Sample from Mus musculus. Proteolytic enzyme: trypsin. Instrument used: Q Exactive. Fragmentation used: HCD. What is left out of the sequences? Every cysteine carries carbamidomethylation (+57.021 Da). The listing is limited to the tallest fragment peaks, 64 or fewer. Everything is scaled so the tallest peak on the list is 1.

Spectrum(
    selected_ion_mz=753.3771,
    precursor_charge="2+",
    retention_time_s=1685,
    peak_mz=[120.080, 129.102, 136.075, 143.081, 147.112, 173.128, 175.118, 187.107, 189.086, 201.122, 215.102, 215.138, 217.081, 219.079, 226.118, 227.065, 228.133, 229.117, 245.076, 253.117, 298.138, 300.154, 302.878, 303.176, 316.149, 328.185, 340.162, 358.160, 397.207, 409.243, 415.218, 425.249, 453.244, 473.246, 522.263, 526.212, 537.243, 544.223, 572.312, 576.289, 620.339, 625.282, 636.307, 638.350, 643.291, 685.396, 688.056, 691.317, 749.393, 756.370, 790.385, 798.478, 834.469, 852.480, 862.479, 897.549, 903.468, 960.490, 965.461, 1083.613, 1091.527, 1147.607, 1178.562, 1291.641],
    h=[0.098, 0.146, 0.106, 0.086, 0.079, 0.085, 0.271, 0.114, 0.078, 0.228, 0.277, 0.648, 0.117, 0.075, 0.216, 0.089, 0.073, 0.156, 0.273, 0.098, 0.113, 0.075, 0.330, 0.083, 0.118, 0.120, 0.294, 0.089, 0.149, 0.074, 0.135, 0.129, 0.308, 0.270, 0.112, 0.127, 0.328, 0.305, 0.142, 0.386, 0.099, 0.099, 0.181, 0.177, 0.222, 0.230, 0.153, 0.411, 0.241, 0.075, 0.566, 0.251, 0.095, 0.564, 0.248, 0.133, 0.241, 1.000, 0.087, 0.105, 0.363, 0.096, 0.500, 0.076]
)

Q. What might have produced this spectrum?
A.
1. VDISMGLVDCIQR	99%

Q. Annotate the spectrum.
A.
y_1: 175.118
a_2: 187.107
b_2: 215.102
internal-DIS-H2O: 298.138
y_2: 303.176
internal-DIS: 316.149
b_3: 328.185
b_4-H2O: 397.207
b_4: 415.218
y_4: 576.289
y_5: 691.317
y_6: 790.385
y_7: 903.468
y_8: 960.490
y_9: 1091.527
y_10: 1178.562
y_11: 1291.641